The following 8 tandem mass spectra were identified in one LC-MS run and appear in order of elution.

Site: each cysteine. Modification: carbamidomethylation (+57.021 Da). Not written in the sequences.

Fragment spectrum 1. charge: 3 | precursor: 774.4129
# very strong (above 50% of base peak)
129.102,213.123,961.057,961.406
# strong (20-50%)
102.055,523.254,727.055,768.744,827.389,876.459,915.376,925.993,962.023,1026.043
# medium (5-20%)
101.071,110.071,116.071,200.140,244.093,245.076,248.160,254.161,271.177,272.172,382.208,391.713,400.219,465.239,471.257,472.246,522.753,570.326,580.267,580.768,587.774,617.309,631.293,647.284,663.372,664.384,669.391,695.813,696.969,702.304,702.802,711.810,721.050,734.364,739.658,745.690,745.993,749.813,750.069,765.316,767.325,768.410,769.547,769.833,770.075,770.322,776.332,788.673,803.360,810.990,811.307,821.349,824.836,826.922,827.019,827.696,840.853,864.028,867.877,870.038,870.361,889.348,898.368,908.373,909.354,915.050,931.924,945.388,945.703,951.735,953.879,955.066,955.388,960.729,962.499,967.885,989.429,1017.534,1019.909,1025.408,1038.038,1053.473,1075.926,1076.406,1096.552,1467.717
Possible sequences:
1) AAKEAVVGKPHHEEVYAKETK, probability 90%
Elemental formula: C103H165N29O32
Precursor error: -0.3 ppm
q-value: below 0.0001
Peak identities: immonium E = 102.055, immonium H = 110.071, y_2-NH3 2+ = 116.071, y_1-H2O = 129.102, y_2 = 248.160, b_3 = 271.177, b_4-H2O = 382.208, b_4 = 400.219, b_5 = 471.257, b_6 = 570.326, y_10 2+ = 617.309, b_7 = 669.391, y_19 3+ = 727.055, y_12 2+ = 734.364, parent-H2O 3+ = 768.410, parent-NH3 3+ = 768.744, y_14 2+ = 826.922, y_15 2+ = 876.459, y_16 2+ = 925.993, y_9 = 1096.552, y_12 = 1467.717

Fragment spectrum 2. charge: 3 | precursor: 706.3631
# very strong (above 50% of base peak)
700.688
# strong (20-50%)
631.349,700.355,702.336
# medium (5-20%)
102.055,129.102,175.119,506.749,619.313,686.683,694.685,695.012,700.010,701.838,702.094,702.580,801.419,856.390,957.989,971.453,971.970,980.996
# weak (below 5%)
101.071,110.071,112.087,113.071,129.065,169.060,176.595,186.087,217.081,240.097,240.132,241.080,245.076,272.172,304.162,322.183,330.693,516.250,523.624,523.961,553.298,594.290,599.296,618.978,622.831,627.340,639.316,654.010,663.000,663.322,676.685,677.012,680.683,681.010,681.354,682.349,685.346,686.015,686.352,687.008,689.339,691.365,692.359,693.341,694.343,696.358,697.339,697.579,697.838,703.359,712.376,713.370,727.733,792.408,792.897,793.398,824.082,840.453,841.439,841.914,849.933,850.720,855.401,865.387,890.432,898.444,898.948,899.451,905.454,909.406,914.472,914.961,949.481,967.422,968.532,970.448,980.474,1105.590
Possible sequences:
1) GQSSRPQDRHQKIYNFR, probability 99%
Elemental formula: C90H141N33O27
Precursor error: +0.0 ppm
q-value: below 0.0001
Peak identities: immonium Q = 101.071, immonium H = 110.071, immonium R-NH3 = 112.087, b_2-NH3 = 169.060, y_1 = 175.119, b_2 = 186.087, y_2 = 322.183, b_9 2+ = 506.749, b_5 = 516.250, y_8 2+ = 553.298, y_4 = 599.296, y_9-NH3 2+ = 622.831, y_9 2+ = 631.349, b_11 2+ = 639.316, b_12-H2O 2+ = 694.343, parent-H2O 3+ = 700.355, parent-NH3 3+ = 700.688, b_12 2+ = 703.359, y_5 = 712.376, y_12-H2O 2+ = 792.408, y_12-NH3 2+ = 792.897, y_12-NH3 2+ 13C = 793.398, y_12 2+ = 801.419, b_14 2+ = 841.439, b_8 = 856.390, b_15 2+ = 898.444, b_15 2+ 13C = 898.948, b_15 2+ 13C2 = 899.451, y_14-NH3 2+ = 914.472, y_15-NH3 2+ = 957.989, y_7 = 968.532, b_16 2+ = 971.970, y_8 = 1105.590

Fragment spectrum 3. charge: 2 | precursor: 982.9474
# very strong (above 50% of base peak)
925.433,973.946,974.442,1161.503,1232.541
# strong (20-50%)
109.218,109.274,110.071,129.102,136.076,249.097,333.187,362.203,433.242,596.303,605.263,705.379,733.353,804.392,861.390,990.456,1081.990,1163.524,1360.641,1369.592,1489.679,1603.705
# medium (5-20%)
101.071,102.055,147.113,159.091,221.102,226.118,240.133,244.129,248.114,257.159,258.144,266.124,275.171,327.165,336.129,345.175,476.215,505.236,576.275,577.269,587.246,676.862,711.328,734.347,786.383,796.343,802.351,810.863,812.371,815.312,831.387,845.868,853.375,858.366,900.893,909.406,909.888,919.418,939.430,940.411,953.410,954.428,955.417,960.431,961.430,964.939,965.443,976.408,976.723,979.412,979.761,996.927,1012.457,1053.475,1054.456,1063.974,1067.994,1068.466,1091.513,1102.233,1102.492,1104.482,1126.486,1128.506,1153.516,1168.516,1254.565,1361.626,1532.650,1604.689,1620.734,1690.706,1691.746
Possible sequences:
1) DKTMEKAGEYTDYASQK, probability 99%
Elemental formula: C83H129N21O32S
Precursor error: -1.6 ppm
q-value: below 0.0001
Peak identities: immonium Q = 101.071, immonium E = 102.055, y_1-H2O = 129.102, immonium Y = 136.076, y_1 = 147.113, b_2-H2O = 226.118, b_2 = 244.129, y_2-H2O = 257.159, y_2-NH3 = 258.144, y_2 = 275.171, b_3-H2O = 327.165, b_3 = 345.175, y_3 = 362.203, y_4 = 433.242, b_4 = 476.215, b_10 2+ = 577.269, b_5-H2O = 587.246, y_5 = 596.303, b_5 = 605.263, y_6 = 711.328, b_6 = 733.353, b_7-H2O = 786.383, b_14 2+ = 802.351, b_7 = 804.392, y_14 2+ = 810.863, y_7 = 812.371, b_15 2+ = 845.868, y_15 2+ = 861.390, b_16-H2O 2+ = 900.893, b_16 2+ = 909.888, y_16 2+ = 925.433, parent-H2O 2+ = 973.946, parent-NH3 2+ = 974.442, b_9 = 990.456, y_9 = 1104.482, b_10 = 1153.516, y_10 = 1161.503, y_11 = 1232.541, b_11 = 1254.565, y_12 = 1360.641, b_12 = 1369.592, y_13 = 1489.679, b_13 = 1532.650, b_14 = 1603.705, y_14 = 1620.734

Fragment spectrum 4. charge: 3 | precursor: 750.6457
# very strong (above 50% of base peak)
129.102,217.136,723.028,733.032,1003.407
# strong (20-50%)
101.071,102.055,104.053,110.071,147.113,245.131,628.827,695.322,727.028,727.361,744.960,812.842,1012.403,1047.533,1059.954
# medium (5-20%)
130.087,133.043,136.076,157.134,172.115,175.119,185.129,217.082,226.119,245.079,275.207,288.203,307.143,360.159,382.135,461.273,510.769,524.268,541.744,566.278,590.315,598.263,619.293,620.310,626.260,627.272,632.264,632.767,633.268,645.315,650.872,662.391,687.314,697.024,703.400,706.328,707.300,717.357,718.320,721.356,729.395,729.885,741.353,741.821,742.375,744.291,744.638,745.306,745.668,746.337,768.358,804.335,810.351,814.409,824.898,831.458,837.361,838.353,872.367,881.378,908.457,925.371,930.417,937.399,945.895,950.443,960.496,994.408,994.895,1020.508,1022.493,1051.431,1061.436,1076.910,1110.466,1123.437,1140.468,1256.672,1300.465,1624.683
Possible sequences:
1) MIDEHPNLCQSDDECMKK, probability 99%
Elemental formula: C89H144N26O34S4
Precursor error: -3.0 ppm
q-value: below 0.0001
Peak identities: immonium Q = 101.071, immonium E = 102.055, immonium M = 104.053, immonium H = 110.071, y_1-H2O = 129.102, y_1-NH3 = 130.087, immonium C(cam) = 133.043, y_1 = 147.113, int(DE-CO) = 217.082, a_2 = 217.136, int(DE) = 245.079, b_2 = 245.131, y_2 = 275.207, b_3 = 360.159, int(DEH) = 382.135, y_4 = 566.278, a_5 = 598.263, b_5 = 626.260, y_5 = 695.322, y_11 2+ = 707.300, parent-H2O 3+ = 744.638, parent-NH3 3+ = 744.960, y_13-NH3 2+ = 804.335, y_6 = 810.351, y_13 2+ = 812.842, b_7 = 837.361, y_14-H2O 2+ = 872.367, y_14 2+ = 881.378, y_7 = 925.371, y_15 2+ = 945.895, b_8 = 950.443, y_8-H2O = 994.408, y_16-NH3 2+ = 994.895, y_16 2+ = 1003.407, y_8 = 1012.403, y_17-NH3 2+ = 1051.431, y_17 2+ = 1059.954, b_9 = 1110.466, y_9-NH3 = 1123.437, y_9 = 1140.468, y_13 = 1624.683

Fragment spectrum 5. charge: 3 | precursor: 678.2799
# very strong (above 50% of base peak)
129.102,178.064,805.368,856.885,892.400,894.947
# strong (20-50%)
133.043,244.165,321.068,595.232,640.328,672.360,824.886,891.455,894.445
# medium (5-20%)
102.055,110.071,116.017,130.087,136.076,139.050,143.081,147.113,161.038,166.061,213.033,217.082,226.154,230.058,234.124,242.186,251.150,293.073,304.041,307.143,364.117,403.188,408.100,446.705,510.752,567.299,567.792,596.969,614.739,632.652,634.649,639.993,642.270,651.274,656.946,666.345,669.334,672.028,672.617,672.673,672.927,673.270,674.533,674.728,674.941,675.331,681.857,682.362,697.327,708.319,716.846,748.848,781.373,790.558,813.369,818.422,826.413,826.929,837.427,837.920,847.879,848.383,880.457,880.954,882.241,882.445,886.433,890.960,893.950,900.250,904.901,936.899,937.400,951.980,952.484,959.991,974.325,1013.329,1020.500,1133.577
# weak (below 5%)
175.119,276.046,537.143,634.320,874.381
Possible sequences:
1) CCSEM[Oxidation]SELKSPICQCK, probability 99%
Elemental formula: C78H133N23O30S5
Precursor error: -0.7 ppm
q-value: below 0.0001
Peak identities: immonium E = 102.055, y_1-H2O = 129.102, y_1-NH3 = 130.087, a_1 = 133.043, y_1 = 147.113, a_2 = 293.073, y_2 = 307.143, b_2 = 321.068, int(SEM[Oxidation]) = 364.117, y_6 2+ = 403.188, b_3 = 408.100, y_7 2+ = 446.705, y_8 2+ = 510.752, b_4 = 537.143, y_4 = 595.232, b_10 2+ = 614.739, parent-CH4SO 3+ = 656.946, y_11 2+ = 675.331, y_5 = 708.319, y_12-CH4SO 2+ = 716.846, y_12 2+ = 748.848, y_13-CH4SO 2+ = 781.373, y_6 = 805.368, y_13 2+ = 813.369, y_14-CH4SO 2+ = 824.886, y_14-H2O 2+ = 847.879, y_14-H2O 2+ 13C = 848.383, y_14 2+ = 856.885, b_7-H2O = 882.241, y_7 = 892.400, b_7 = 900.250, y_15-CH4SO 2+ = 904.901, y_15 2+ = 936.899, y_15 2+ 13C = 937.400, b_8 = 1013.329, y_8 = 1020.500, y_9 = 1133.577

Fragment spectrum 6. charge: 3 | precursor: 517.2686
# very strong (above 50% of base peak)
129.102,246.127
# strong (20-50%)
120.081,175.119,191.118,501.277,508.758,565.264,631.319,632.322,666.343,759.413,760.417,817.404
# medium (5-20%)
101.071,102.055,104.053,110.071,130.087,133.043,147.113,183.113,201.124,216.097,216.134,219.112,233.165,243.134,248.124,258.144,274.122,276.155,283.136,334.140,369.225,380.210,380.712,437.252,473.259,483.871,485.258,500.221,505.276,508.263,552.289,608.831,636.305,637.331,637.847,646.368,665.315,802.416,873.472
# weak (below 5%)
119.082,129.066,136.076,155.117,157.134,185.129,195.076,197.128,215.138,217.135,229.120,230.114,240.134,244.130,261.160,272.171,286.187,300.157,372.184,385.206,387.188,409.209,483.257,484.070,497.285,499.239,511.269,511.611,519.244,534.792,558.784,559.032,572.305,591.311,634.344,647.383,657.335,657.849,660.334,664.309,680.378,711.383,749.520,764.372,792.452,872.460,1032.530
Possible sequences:
1) AFDLASKPEGAGSATK, probability 99%
Elemental formula: C67H108N18O24
Precursor error: +3.6 ppm
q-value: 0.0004
Peak identities: immonium E = 102.055, immonium F = 120.081, y_1-H2O = 129.102, y_1-NH3 = 130.087, y_1 = 147.113, a_2 = 191.118, int(AGS) = 216.097, b_2 = 219.112, int(DLA) = 300.157, b_3 = 334.140, int(DLAS) = 387.188, y_9 2+ = 409.209, y_10 2+ = 473.259, y_11-NH3 2+ = 508.263, b_10 2+ = 508.758, parent-H2O 3+ = 511.269, y_12 2+ = 552.289, y_7 = 591.311, y_13 2+ = 608.831, y_14-H2O 2+ = 657.335, y_14 2+ = 666.343, y_9 = 817.404, y_11 = 1032.530
Probable co-eluting peptide: CLKDFPPR, charge 2, m/z 516.77; its peaks: y_1 = 175.119, y_2 = 272.171, b_2 = 274.122, y_3 = 369.225, y_5 = 631.319, b_5 = 664.309, y_6 = 759.413

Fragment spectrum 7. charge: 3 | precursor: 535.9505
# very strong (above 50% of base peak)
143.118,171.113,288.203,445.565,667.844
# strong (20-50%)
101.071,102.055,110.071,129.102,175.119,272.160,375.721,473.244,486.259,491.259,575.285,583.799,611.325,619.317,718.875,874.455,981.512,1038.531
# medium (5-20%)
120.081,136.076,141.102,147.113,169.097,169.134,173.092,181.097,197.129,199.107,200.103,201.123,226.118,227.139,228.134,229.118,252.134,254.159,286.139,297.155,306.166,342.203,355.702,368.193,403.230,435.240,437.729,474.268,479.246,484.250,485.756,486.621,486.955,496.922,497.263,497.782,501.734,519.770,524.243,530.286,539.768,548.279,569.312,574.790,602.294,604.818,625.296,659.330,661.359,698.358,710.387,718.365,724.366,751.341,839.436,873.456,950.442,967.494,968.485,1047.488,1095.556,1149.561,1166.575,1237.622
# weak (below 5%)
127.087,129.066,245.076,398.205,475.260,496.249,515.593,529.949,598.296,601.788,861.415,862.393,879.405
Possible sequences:
1) VATPAQAQEVHADLR, probability 99%
Elemental formula: C68H112N22O23
Precursor error: +1.6 ppm
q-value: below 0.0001
Peak identities: immonium Q = 101.071, immonium E = 102.055, immonium H = 110.071, int(PA-CO) = 141.102, a_2 = 143.118, int(PA) = 169.097, b_2 = 171.113, int(AT) = 173.092, y_1 = 175.119, int(TP-H2O) = 181.097, int(TP) = 199.107, int(AQ) = 200.103, int(EV-CO) = 201.123, int(EV) = 229.118, b_3 = 272.160, y_2 = 288.203, int(PAQ) = 297.155, y_5 2+ = 306.166, y_6 2+ = 355.702, int(PAQA) = 368.193, int(TPAQ) = 398.205, y_3 = 403.230, y_12 3+ = 445.565, y_4 = 474.268, y_13 3+ = 479.246, y_8 2+ = 484.250, int(PAQAQ) = 496.249, y_9 2+ = 519.770, parent-H2O 3+ = 529.949, y_10-H2O 2+ = 574.790, y_10-NH3 2+ = 575.285, y_10 2+ = 583.799, y_5 = 611.325, y_11 2+ = 619.317, int(PAQAQE) = 625.296, y_12-NH3 2+ = 659.330, y_12 2+ = 667.844, y_6 = 710.387, y_13 2+ = 718.365, y_7 = 839.436, y_8 = 967.494, y_9 = 1038.531, y_10-NH3 = 1149.561, y_11 = 1237.622

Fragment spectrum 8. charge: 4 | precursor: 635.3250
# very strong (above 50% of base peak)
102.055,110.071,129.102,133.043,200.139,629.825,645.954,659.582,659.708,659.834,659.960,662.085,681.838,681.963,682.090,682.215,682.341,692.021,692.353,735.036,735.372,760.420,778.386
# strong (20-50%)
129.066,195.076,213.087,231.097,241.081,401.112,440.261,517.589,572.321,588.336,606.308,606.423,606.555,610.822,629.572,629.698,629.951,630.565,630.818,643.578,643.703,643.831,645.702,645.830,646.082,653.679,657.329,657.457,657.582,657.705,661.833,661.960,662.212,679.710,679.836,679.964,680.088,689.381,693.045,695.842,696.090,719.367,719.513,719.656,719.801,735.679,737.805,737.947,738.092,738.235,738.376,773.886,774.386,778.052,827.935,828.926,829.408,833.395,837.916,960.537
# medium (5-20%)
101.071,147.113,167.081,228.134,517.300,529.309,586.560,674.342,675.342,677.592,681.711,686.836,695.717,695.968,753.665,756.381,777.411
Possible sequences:
1) HQEENKGNDKPSTISLATAAIADK, probability 90%
Elemental formula: C106H176N32O40
Precursor error: -0.5 ppm
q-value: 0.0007
Peak identities: immonium Q = 101.071, immonium E = 102.055, immonium H = 110.071, y_1-H2O = 129.102, y_1 = 147.113, y_5 = 517.300, y_6 = 588.336, parent-H2O 4+ = 630.818, y_7 = 689.381, y_8 = 760.420, b_15 2+ = 833.395, y_10 = 960.537

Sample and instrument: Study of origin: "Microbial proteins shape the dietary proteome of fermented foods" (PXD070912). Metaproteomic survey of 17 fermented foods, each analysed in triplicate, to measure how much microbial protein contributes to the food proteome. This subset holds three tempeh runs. Experimental condition: material: tempeh; extract: SDS lysate, S-Trap tryptic peptides. The peptides result from digestion with trypsin. Note that the data were acquired on Orbitrap Exploris 480 with HCD fragmentation.